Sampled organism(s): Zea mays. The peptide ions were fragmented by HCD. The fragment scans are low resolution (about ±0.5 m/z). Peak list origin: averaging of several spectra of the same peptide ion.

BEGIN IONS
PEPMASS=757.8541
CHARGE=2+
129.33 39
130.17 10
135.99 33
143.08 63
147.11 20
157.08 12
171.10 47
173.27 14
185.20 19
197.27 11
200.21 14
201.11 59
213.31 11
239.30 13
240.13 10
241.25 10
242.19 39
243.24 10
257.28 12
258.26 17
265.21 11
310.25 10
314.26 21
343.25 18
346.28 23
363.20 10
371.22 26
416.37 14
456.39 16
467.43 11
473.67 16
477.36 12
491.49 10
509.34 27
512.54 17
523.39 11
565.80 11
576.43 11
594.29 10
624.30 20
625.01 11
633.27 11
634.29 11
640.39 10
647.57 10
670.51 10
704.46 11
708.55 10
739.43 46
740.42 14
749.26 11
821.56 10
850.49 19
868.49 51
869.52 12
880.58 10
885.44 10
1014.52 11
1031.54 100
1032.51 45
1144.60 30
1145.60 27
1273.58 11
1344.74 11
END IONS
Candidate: GLAELYEDDYAQK, high, 99%
Molecular formula: C67H99N15O25
Calculated monoisotopic mass: 1513.6937 Da
Backbone bonds with an ion: 10 of 12
Order not shown by the fragments: G1-L2, A11-Q12
Annotated peaks: 147.11 (y1), 346.28 (y3), 509.34 (y4), 624.30 (y5), 739.43 (y6), 868.49 (y7), 1031.54 (y8), 1144.60 (y9), 1273.58 (y10), 1344.74 (y11), 171.10 (b2), 242.19 (b3), 371.22 (b4), 257.28 (y2-H2O), 143.08 (a2), 343.25 (a4), 456.39 (a5), 135.99 (imm. Y), 740.42 (y6 M+1), 869.52 (y7 M+1), 1032.51 (y8 M+1), 1145.60 (y9 M+1)